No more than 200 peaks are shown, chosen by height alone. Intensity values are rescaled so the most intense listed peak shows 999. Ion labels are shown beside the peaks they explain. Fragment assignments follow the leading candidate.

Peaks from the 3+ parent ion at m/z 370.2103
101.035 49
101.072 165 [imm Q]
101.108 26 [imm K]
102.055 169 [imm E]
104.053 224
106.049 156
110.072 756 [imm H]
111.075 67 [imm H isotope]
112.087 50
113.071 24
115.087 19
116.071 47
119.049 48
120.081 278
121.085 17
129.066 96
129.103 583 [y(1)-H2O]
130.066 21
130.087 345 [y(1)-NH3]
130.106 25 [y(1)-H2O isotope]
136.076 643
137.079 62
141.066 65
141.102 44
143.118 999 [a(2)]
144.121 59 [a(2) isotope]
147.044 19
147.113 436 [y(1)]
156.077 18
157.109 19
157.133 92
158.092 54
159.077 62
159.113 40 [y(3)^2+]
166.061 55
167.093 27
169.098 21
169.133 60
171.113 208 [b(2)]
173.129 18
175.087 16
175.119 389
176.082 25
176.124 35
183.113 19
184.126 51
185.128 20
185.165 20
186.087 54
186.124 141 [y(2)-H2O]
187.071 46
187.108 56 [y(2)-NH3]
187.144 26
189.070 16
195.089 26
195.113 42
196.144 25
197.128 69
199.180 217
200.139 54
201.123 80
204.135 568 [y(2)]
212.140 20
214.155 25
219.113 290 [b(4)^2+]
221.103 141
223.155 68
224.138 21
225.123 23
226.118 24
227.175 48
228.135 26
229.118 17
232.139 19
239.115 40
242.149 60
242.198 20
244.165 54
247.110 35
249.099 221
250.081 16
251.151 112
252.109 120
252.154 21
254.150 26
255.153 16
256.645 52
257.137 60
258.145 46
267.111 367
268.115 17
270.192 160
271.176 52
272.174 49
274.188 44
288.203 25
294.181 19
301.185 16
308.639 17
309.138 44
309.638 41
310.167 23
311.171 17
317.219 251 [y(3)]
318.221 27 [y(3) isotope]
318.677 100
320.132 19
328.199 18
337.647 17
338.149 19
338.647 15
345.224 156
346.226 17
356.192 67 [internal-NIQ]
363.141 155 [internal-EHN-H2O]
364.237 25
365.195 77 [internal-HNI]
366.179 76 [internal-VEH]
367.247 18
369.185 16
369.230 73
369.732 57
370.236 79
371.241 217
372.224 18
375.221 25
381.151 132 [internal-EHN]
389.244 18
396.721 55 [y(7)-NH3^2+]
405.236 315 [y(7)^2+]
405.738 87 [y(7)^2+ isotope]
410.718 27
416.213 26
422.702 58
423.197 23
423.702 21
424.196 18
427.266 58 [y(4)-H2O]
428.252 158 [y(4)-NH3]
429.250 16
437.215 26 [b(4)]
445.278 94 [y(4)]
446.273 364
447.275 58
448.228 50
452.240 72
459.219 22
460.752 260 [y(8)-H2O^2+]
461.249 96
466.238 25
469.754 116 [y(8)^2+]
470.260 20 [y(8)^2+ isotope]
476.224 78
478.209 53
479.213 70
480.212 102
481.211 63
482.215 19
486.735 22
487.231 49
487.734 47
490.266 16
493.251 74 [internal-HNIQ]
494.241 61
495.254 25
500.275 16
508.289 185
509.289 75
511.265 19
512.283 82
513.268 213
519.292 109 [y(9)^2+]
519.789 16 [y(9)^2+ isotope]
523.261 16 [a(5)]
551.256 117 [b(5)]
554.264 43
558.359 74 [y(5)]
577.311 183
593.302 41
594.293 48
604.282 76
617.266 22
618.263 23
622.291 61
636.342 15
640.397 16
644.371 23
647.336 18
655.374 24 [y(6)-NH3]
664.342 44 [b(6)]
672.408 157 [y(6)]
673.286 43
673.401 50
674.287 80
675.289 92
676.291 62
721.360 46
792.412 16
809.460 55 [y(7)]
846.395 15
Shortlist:
1. AVEHNIQIGK	confident
PTMs: none | Calculated mass: 1107.6037 Da | Mass error: +4.9 ppm | Taxon: Homo sapiens | Observed mass: 1107.609 Da | Order taken from the database: none

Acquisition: Derived from Homo sapiens. Recorded for this sample: material: cell line; strain: TOV112D. Protein cleavage by trypsin. Method used for fragmentation: HCD.